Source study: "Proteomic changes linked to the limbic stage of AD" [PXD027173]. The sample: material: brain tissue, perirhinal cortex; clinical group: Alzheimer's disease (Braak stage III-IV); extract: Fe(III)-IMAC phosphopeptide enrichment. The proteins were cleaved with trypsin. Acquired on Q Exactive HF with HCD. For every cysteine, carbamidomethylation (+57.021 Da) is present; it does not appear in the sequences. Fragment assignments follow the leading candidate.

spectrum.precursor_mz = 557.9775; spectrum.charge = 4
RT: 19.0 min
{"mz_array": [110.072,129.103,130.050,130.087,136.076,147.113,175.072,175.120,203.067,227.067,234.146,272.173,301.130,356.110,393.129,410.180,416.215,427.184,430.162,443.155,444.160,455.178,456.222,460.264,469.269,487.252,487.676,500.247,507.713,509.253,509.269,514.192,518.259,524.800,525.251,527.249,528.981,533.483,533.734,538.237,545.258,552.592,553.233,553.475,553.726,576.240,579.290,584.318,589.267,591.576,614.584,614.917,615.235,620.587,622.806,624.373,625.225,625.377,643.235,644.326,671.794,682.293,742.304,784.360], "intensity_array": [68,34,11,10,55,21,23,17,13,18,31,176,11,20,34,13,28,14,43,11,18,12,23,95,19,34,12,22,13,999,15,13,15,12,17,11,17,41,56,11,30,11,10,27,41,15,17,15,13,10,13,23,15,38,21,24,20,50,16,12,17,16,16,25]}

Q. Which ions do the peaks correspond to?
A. Imm-H (110.07); Imm-Y (136.08); a_2 (175.07); y_1 (175.12); b_2 (203.07); y_2 (272.17); y_6^2 (410.18); b_7^2 (444.16); y_4-98 (456.22); b_8^2 (487.68); precursor-98^4 (533.48); precursor-98^4 isotope (533.73); precursor-18^4 (553.48); precursor-17^4 (553.73); y_14^3 (576.24); y_10-98^2 (579.29); y_5-98 (584.32); b_11-18^2 (615.24); y_11-98^2 (622.81); y_11^2 (671.79); y_5 (682.29)

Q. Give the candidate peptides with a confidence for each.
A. {"DSYHSCHSSVSYHKDS[+79.9663]PR": 0.99}

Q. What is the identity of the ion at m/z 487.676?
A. The identity of the m/z 487.676 peak is b_8^2: the first 8 residues (DSYHSCHS), charge 2+.

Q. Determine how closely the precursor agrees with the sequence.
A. We calculate m/z 557.9758, so the error is +3.0 ppm.

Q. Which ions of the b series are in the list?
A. b2, b7 and b8.